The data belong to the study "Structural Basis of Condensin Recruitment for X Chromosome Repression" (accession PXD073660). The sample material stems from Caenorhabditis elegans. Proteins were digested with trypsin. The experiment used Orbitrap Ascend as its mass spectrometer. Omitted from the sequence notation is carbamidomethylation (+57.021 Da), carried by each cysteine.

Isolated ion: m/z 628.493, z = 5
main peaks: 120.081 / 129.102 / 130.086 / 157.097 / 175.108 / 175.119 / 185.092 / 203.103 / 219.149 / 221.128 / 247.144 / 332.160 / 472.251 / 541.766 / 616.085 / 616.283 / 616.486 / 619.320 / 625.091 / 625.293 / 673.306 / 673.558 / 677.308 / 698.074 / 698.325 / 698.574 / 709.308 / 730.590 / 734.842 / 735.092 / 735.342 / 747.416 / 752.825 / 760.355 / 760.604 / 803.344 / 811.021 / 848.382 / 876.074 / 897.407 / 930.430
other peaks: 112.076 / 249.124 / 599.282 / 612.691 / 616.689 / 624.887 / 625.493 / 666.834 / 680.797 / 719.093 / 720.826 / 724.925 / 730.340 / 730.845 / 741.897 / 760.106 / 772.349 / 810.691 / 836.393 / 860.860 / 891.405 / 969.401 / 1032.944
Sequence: TTFVFLDHLKDTDTSGM(diox)DSTM(ox)KFPAER (strong, 90%)
Modifications: dioxidation on M17 and oxidation on M21
Monoisotopic mass: 3137.4322 Da
Cleavages seen: 18 of 26
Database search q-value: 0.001
Observed mass: 3137.429 Da
Assigned peaks:
175.108  a2
120.081  imm. F
219.149  int(FV-CO)
897.407  y23 3+
472.251  y4
203.103  b2
709.308  y12 2+
752.825  y13 2+
619.320  y5
247.144  int(FV)
221.128  int(TF-CO)
803.344  y14 2+
625.293  precursor-NH3 5+ isotope
625.091  precursor-NH3 5+
930.430  y24 3+
332.160  b3-H2O
175.119  y1
811.021  y21 3+ isotope
541.766  y9 2+
848.382  y22 3+
677.308  y12-CH4SO 2+
185.092  b2-H2O
747.416  y6
680.797  y11 2+
772.349  y20 3+
249.124  int(TF)
599.282  y10 2+
624.887  precursor-H2O 5+
720.826  y13-CH4SO 2+
810.691  y21 3+
1032.944  y18 2+
860.860  y15 2+
625.493  precursor-NH3 5+ 2nd isotope